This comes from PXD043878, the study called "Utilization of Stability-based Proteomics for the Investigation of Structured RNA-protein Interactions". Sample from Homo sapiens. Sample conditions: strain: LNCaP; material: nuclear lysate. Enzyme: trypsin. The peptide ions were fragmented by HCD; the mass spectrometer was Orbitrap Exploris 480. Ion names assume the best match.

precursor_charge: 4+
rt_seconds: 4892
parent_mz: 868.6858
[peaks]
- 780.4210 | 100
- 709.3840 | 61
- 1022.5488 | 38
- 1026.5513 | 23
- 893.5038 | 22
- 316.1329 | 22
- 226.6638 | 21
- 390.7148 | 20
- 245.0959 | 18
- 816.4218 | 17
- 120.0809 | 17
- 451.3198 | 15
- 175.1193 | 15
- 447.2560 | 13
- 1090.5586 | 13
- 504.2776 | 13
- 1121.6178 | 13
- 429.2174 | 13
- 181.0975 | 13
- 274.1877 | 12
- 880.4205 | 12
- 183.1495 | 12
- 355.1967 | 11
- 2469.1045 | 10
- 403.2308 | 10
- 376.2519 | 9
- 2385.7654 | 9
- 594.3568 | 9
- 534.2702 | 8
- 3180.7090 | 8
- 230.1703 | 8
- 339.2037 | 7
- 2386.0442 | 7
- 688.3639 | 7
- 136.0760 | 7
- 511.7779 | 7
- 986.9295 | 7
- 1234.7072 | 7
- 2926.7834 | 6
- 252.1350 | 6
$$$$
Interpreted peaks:
- 175.1193: y1
- 274.1877: y2
- 403.2308: y3
- 504.2776: y4
- 880.4205: y7
- 1090.5586: y9
- 376.2519: b1
- 594.3568: b3
- 709.3840: b4
- 780.4210: b5
- 893.5038: b6
- 1022.5488: b7
- 1121.6178: b8
- 1234.7072: b9
- 688.3639: y6-CH4SO
- 816.4218: y7-CH4SO
- 339.2037: internal PIQ
- 120.0809: imm. F
Possible peptides:
  (+304.21)-AFADALEVIPMALSENSGM(+15.99)NPIQTM(+15.99)TEVR (confidence 60%)
  (+304.21)-AFADALEVIPM(+15.99)ALSENSGMNPIQTM(+15.99)TEVR (confidence 40%)
These differ only in where the modification sits.
Protein match: T-complex protein 1 subunit epsilon (CCT5, P48643) | Taxon: Homo sapiens